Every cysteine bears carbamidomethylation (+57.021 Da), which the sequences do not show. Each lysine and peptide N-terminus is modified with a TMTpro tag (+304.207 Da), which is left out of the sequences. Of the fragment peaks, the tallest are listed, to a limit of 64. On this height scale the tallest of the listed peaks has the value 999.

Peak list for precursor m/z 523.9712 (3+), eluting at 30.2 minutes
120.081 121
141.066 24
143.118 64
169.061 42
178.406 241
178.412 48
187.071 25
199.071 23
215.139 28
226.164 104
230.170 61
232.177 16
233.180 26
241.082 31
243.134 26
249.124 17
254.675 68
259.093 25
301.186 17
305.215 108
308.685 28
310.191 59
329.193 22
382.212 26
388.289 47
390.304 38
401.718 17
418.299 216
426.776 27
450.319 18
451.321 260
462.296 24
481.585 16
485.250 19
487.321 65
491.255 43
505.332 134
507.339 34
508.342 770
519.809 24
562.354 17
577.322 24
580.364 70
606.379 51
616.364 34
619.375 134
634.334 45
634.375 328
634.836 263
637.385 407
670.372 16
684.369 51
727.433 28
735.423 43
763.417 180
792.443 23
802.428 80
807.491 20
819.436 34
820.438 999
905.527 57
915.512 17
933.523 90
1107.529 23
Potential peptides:
- LSEEGLEGK (99%)
Mods: only the fixed ones
Monoisotopic mass: 1568.8907 Da
Matched intensity: 74%
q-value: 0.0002
Species: Homo sapiens
Precursor neutral mass: 1568.892 Da
Stretches of unproven order: none
Matched peaks: 451.321 y1 | 226.164 y1^2 | 508.342 y2 | 254.675 y2^2 | 637.385 y3 | 807.491 y5 | 418.299 b1 | 505.332 b2 | 634.375 b3 | 763.417 b4 | 820.438 b5 | 933.523 b6 | 619.375 y3-H2O | 310.191 y3-H2O^2 | 487.321 b2-H2O | 616.364 b3-H2O | 802.428 b5-H2O | 915.512 b6-H2O | 390.304 a1 | 606.379 a3 | 735.423 a4 | 792.443 a5 | 905.527 a6 | 169.061 int(EG-H2O) | 187.071 int(EG) | 215.139 int(LE-CO) | 241.082 int(EE-H2O) | 243.134 int(LE) | 259.093 int(EE) | 305.215 intact tag

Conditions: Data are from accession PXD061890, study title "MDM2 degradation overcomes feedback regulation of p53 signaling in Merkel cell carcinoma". organism=Homo sapiens. Digested with trypsin. Fragment spectra were generated by HCD and measured on Orbitrap Fusion Lumos.